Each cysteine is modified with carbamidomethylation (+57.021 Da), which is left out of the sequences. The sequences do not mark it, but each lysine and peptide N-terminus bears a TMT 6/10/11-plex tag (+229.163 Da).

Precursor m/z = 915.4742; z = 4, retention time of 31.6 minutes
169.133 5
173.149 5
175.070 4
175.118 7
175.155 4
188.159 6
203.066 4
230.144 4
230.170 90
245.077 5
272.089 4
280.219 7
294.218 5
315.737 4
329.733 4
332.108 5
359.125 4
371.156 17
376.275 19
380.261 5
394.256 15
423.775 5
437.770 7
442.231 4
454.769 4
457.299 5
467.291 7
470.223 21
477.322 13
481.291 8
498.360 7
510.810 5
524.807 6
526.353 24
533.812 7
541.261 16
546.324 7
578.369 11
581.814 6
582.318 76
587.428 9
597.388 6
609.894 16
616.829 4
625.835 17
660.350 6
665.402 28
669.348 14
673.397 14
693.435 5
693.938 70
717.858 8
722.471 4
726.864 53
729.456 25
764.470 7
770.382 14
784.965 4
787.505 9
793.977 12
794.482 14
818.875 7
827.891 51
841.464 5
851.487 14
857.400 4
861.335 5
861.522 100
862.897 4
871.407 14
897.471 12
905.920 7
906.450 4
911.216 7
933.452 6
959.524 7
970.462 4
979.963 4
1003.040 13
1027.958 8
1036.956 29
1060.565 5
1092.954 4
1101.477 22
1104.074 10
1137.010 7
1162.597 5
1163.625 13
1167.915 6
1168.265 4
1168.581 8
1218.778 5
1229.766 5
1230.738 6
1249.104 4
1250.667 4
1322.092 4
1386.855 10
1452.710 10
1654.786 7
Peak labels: 376.28 (y1 +K) | 477.32 (y2 +T) | 578.37 (y3 +T) | 665.40 (y4 +S) | 764.47 (y5 +V) | 861.52 (y6 +P) | 1218.78 (y7 +K) | 609.89 (y7^2) | 1386.86 (y9 +PA) | 693.94 (y9^2) | 729.46 (y10^2 +A) | 793.98 (y11^2 +E) | 851.49 (y12^2 +D) | 959.52 (y14^2 +SE) | 1003.04 (y15^2 +S) | 1060.57 (y16^2 +D) | 1104.07 (y17^2 +S) | 587.43 (b1 +K) | 294.22 (b1^2) | 329.73 (b2^2 +A) | 787.51 (b3 +E) | 394.26 (b3^2) | 437.77 (b4^2 +S) | 481.29 (b5^2 +S) | 524.81 (b6^2 +S) | 1163.63 (b7 +D) | 582.32 (b7^2) | 1250.67 (b8 +S) | 625.84 (b8^2) | 669.35 (b9^2 +S) | 1452.71 (b10 +D) | 726.86 (b10^2) | 770.38 (b11^2 +S) | 1654.79 (b12 +D) | 827.89 (b12^2) | 871.41 (b13^2 +S) | 1036.96 (b16^2 +SED) | 1101.48 (b17^2 +E) | 1137.01 (b18^2 +A) | 933.45 (b21^3 +PAK) | 784.97 (y11-18^2) | 616.83 (b8-18^2) | 660.35 (b9-18^2) | 717.86 (b10-18^2) | 862.90 (b13-17^2) | 905.92 (b14-18^2) | 1027.96 (b16-18^2) | 1092.95 (b17-17^2) | 911.22 (prec-17^4) | 175.07 (int(SS)) | 203.07 (int(SD)) | 245.08 (int(ED)) | 332.11 (int(SED)) | 526.35 (int(PAK)) | 597.39 (int(APAK)) | 722.47 (int(PAKPV)) | 230.17 (cleaved tag) | 794.48 (y11^2 M+1)
Putative peptide: KAESSSDSSDSDSSEDEAPAKPVSTTK
Assignment confidence: near certain, 99%
Modified residues: only the fixed ones
Theoretical neutral mass: 3657.8516 Da
Mass error: +4.4 ppm
Share of listed intensity explained: 78%
Bonds covered: 24 of 26
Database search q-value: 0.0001
Organism: Mus musculus

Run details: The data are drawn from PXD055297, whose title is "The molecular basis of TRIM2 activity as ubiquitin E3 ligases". Species in the dataset: Homo sapiens and Mus musculus. Recorded for this sample: method: TMT isobaric labelling, high pH reversed-phase fractionation, nanoLC-MS/MS DDA; fraction: fraction 11. Proteolytic enzyme: trypsin. Precursors were fragmented using HCD.